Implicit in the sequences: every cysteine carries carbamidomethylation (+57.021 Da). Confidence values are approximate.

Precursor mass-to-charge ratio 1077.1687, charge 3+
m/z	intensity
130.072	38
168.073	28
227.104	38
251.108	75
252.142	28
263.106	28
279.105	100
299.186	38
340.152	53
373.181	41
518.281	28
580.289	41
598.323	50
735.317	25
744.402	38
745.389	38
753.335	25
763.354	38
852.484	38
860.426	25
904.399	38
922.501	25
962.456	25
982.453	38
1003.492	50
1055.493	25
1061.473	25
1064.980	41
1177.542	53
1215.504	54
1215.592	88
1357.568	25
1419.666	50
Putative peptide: DYLGQWLLIYFGFTHCPDVCPEELEK, probability 0.60
Precursor neutral mass: 3228.484 Da
Peak identities:
mz,ion
518.28,y4+
904.40,y7+
1003.49,y8+
1177.54,y19++
1419.67,y23++
763.35,b6+
1357.57,y11-H2O+

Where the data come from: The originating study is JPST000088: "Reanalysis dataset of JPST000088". Taxonomy: Homo sapiens. Digest: trypsin. Which instrument? TripleTOF 5600.